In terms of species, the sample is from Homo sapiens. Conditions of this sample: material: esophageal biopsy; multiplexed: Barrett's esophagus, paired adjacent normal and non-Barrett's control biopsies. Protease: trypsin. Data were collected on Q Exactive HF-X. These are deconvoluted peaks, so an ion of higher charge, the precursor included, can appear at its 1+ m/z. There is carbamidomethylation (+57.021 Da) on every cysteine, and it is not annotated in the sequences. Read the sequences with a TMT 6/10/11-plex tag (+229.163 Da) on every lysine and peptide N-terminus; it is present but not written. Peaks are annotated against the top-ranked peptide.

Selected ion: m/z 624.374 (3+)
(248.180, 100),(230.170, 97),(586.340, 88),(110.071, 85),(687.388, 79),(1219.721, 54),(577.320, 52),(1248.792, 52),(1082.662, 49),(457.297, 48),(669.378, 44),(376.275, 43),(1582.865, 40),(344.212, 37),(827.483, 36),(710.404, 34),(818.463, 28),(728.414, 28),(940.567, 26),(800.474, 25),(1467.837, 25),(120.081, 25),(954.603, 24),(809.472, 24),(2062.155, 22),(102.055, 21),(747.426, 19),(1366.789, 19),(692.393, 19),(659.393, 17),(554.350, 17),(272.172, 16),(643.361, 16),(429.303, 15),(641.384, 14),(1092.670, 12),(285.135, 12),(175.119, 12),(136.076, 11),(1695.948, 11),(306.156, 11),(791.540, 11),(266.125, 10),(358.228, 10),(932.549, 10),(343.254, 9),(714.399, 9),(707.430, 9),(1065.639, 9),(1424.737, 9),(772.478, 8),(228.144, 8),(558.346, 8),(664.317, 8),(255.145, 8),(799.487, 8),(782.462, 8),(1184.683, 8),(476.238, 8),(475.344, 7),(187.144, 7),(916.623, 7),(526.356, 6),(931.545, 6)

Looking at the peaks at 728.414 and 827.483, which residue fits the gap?
That is a gap of 99.069, so it matches valine (V) (residue mass 99.068).

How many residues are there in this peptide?
17 residues in total.

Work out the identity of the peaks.
y1 +R at 175.119, y2 +P at 272.172, y5 +PAH at 577.320, y7 +AV at 747.426, y8 +A at 818.463, y9 +L at 931.545, b2 +AG at 358.228, b4 +PV at 554.350, b5 +S at 641.384, b6 +S at 728.414, b7 +V at 827.483, b8 +L at 940.567, b15^2 at 800.474, y2-17 at 255.145, b6-18 at 710.404, b7-18 at 809.472, a4 at 526.356, a7 at 799.487, internal-PAH at 306.156, Imm-H at 110.071, tag ion at 230.170

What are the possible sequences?
  AGPVSSVLLAAVPAHPR (confidence 0.99)

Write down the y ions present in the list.
y1, y2, y5, y7, y8 and y9.

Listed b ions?
b2, b4, b5, b6, b7, b8 and b15.

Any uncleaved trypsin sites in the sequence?
None present.

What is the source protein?
V-set and immunoglobulin domain-containing protein 10-like (VSIG10L, Q86VR7), residues 537 to 553.